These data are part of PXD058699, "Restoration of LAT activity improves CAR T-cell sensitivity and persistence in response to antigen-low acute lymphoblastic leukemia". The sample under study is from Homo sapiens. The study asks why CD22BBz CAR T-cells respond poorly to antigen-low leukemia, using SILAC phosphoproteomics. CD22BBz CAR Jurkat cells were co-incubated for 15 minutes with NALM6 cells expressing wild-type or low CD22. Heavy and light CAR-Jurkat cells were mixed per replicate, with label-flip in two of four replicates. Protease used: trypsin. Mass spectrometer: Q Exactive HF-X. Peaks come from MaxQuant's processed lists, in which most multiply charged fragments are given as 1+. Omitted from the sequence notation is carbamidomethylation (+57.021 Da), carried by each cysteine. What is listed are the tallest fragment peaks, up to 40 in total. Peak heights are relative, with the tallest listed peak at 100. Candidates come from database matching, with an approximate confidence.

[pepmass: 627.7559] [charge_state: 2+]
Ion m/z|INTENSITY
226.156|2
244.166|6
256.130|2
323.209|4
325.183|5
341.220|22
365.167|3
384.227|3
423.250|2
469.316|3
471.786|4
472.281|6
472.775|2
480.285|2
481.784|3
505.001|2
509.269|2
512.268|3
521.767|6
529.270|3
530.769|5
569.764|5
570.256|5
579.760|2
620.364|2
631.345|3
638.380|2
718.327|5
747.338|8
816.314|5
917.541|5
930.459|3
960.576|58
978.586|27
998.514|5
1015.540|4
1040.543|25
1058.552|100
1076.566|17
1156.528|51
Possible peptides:
  S(+79.97)RS(+79.97)KS(+79.97)KPPK (more likely than not, 80%)
  anything else (less likely, 20%)
Matched peaks: 244.166 [y2], 341.220 [y3], 469.316 [y4], 226.156 [y2-H2O], 323.209 [y3-H2O], 816.314 [b6-H3PO4]